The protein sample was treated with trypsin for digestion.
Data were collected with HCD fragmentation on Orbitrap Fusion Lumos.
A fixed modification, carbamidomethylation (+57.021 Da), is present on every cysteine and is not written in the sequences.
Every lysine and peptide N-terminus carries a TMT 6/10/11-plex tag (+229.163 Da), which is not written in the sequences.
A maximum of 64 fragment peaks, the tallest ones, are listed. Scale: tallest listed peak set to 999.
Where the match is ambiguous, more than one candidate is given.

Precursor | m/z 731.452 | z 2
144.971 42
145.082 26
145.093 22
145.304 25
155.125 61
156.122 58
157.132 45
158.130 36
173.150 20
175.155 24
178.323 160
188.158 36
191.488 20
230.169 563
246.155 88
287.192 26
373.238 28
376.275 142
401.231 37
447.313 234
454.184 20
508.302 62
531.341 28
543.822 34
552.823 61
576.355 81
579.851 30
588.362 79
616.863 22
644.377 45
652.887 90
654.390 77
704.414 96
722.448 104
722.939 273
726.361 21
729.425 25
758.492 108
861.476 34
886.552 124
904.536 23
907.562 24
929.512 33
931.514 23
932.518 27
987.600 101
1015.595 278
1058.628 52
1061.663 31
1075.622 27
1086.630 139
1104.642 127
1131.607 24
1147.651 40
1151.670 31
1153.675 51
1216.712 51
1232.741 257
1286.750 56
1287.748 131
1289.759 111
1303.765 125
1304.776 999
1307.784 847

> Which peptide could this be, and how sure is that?
GNKQEAK
P(correct): 0.99

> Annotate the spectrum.
cleaved tag at 230.17, b5 at 1015.60, precursor-NH3++ at 722.94, y2 at 447.31, y1 at 376.28, b6 at 1086.63, b4 at 886.55, b3 at 758.49, precursor-H2O++ at 722.45, a5 at 987.60, y4 at 704.41, y3 at 576.36, y6++ at 588.36, b5++ at 508.30, b2 at 401.23, b6++ at 543.82, y5 at 1061.66, y6-NH3++ at 579.85, y5++ at 531.34, a2 at 373.24, b1 at 287.19

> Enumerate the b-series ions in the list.
b1, b2, b3, b4, b5 and b6.

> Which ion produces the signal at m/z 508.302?
The peak at m/z 508.302 is assigned to b5++, which represents the first 5 residues (GNKQE), charge 2+.

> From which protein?
Glutaredoxin-3 (GLRX3, O76003), residues 254 to 260.